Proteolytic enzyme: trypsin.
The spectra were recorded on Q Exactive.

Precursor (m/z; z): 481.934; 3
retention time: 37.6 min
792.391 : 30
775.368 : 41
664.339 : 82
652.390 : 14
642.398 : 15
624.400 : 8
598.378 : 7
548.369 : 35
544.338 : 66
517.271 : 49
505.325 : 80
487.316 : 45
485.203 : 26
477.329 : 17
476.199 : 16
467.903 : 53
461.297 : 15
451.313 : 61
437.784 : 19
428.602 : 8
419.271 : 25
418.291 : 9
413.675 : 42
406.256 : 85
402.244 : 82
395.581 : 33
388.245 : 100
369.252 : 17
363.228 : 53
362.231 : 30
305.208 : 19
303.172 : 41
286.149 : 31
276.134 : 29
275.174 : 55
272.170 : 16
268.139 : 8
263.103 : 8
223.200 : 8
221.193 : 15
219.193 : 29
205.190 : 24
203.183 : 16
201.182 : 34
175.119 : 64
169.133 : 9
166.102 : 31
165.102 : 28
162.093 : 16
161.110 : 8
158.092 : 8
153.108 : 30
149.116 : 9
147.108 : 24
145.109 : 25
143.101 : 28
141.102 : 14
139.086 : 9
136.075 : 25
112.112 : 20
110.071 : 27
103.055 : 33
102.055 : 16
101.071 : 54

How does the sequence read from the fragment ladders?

The precursor ion at m/z 481.934 carries charge 3+, so its neutral mass is 1442.780 Da.

In the y series, reading runs from the C-terminus and begins at water plus a proton (19.018):
y1 175.119: +156.101 = R
y2 303.172: +128.053 = Q
y3 402.244: +99.072 = V
y4 517.271: +115.027 = D
y5 664.339: +147.068 = F
y6 792.391: +128.052 = Q
Delta (MH+ - last y): 651.40 = a gap, left open

From a start of one proton (1.007), the b ions read from the N-terminal end:
b1 406.256: +405.249 = T with the terminal +304.21
b2 505.325: +99.069 = V
b3 652.390: +147.065 = F

(+304.21)-TVFQFDVQR is the matched peptide, and its calculated mass is 1442.782 Da.

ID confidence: firm, 99%
Annotated peaks: 406.256 (b1); 402.244 (y3); 664.339 (y5); 505.325 (b2); 175.119 (y1); 101.071 (imm(Q)); 517.271 (y4); 487.316 (b2-18); 303.172 (y2); 775.368 (y6-17); 286.149 (y2-17); 792.391 (y6); 305.208 (intact tag); 477.329 (a2); 652.390 (b3); 624.400 (a3); 158.092 (y1-17)